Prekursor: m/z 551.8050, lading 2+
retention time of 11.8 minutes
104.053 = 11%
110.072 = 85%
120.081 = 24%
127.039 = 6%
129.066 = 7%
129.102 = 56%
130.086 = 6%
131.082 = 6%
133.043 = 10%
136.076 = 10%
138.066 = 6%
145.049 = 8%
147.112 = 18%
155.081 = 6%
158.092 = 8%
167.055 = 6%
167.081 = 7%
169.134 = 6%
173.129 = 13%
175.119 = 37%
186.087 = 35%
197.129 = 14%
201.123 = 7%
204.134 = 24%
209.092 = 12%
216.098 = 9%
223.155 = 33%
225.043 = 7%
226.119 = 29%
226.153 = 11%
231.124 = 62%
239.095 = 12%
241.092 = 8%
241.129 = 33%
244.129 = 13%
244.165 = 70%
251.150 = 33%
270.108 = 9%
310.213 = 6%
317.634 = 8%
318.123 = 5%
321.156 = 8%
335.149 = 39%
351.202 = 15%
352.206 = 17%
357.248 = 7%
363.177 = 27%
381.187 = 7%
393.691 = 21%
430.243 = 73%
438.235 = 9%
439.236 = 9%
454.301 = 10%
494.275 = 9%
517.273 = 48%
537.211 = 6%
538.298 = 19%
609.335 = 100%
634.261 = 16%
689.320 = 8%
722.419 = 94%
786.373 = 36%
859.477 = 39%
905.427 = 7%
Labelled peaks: 175.119 = y_1 +R | 538.298 = y_4 +SLY | 609.335 = y_5 +A | 722.419 = y_6 +L | 859.477 = y_7 +H | 430.243 = y_7²⁺ | 244.129 = b_2 +DK | 381.187 = b_3 +H | 494.275 = b_4 +L | 158.092 = y_1-NH3 | 321.156 = y_2-NH3 | 226.119 = b_2-H2O | 363.177 = b_3-H2O | 110.072 = imm. H | 136.076 = imm. Y
Ranking: {"DKHLASLYR": "99%"}
Modifications: none | Chemical formula: C49H79N15O14 | Calculated monoisotopic mass: 1101.5931 Da | Matched intensity: 40% | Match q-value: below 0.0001 | From protein: Flagellar protofilament ribbon protein (RIB43a, Q9M6B0) | Residues: 343-351 | Taxon: Chlamydomonas reinhardtii | Neutral mass: 1101.595 Da

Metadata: Source species: Chlamydomonas reinhardtii. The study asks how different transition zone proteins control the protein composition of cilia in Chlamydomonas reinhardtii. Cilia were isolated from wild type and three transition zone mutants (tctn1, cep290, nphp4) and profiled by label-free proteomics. The protease used was trypsin. These are HCD spectra acquired on Q Exactive HF.